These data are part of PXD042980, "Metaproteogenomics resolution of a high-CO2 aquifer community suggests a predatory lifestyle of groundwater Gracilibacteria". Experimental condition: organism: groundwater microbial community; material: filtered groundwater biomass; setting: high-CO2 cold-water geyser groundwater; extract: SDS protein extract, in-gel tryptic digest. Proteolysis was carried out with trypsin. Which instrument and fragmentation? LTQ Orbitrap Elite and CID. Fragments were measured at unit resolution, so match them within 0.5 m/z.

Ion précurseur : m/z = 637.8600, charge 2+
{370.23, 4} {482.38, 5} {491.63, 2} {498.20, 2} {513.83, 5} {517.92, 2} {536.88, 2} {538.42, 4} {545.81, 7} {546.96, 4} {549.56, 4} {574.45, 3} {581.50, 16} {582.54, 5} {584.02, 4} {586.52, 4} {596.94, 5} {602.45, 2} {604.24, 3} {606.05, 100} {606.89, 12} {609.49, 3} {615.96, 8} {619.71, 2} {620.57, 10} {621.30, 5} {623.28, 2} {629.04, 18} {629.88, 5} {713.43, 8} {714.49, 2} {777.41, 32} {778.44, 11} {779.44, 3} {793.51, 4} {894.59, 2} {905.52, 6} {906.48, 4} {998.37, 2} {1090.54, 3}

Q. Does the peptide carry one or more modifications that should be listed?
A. Yes, the peptide carries oxidation on M10.

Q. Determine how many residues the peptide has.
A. Length: 12 residues.

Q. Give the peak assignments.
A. y4 at 482.38, y7 at 777.41, y8 at 905.52, y10 at 1090.54, y10²⁺ at 545.81, b4 at 370.23, b5 at 498.20, b8 at 793.51, b9 at 894.59, y11²⁺ or y5 at 581.50, precursor-H2O²⁺ at 629.04, y7+i at 778.44, y8+i at 906.48

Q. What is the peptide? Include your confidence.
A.
1) IAGQKPVVTM[Oxidation]SK	0.99

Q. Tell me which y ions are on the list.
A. y4, y7, y8 and y10.

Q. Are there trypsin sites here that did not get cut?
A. No, none.

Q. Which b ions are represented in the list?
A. b4, b5, b8 and b9.